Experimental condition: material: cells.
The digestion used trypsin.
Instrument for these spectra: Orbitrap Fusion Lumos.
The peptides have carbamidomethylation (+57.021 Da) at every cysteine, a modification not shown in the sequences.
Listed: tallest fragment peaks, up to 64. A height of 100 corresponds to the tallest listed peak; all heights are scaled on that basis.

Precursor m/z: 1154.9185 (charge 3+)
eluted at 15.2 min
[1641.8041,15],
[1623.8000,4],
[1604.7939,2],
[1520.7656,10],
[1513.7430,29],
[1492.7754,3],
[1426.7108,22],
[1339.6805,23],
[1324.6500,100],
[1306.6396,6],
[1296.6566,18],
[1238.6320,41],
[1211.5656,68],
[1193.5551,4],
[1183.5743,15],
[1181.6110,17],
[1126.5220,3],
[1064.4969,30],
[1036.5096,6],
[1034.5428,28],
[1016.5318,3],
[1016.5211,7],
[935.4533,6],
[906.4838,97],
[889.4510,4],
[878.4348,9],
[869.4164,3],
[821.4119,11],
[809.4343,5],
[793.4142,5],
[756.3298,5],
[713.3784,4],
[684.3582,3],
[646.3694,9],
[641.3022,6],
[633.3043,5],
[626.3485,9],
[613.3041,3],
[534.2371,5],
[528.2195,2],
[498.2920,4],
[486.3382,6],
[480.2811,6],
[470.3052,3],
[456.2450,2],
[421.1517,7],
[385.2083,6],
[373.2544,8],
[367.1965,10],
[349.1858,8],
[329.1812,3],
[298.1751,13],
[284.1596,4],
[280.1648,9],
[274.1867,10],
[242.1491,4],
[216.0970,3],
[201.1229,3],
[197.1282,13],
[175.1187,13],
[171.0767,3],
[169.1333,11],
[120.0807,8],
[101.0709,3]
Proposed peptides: {"VVQELDHGGEFIPVTSLQSSTGFQPYCLVVR": 0.99}
Elemental formula: C155H240N40O48S; Monoisotopic mass: 3461.7289 Da; Precursor error: +1.4 ppm; Residues the ladder does not order: V1-E4, L5-D6, P13-V14, T15-L17
Interpreted peaks: 1324.6500 -> b12; 906.4838 -> y7; 1211.5656 -> b11; 1238.6320 -> y10; 1064.4969 -> b10; 1513.7430 -> y13; 1034.5428 -> y8; 1339.6805 -> y11; 1426.7108 -> y12; 1296.6566 -> a12; 1181.6110 -> y9; 1641.8041 -> y14; 1183.5743 -> a11; 298.1751 -> internal PVT; 197.1282 -> internal PV; 175.1187 -> y1; 169.1333 -> internal PV-CO; 821.4119 -> b7; 274.1867 -> y2; 1520.7656 -> b14; 878.4348 -> b8; 626.3485 -> internal PVTSLQ; 646.3694 -> y5; 280.1648 -> internal PVT-H2O; 373.2544 -> y3; 120.0807 -> imm. F; 421.1517 -> internal PYC; 385.2083 -> internal PVTS; 935.4533 -> b9; 1306.6396 -> b12-H2O; 1036.5096 -> a10; 486.3382 -> y4; 534.2371 -> internal PYCL; 633.3043 -> internal PYCLV; 809.4343 -> y6; 793.4142 -> a7; 889.4510 -> y7-NH3; 1623.8000 -> y14-H2O; 1193.5551 -> b11-H2O; 242.1491 -> internal LQ; 498.2920 -> internal PVTSL; 216.0970 -> internal QS; 101.0709 -> imm. Q; 1492.7754 -> a14; 201.1229 -> internal VT; 684.3582 -> b6; 329.1812 -> internal SLQ; 456.2450 -> b4; 1604.7939 -> b15-NH3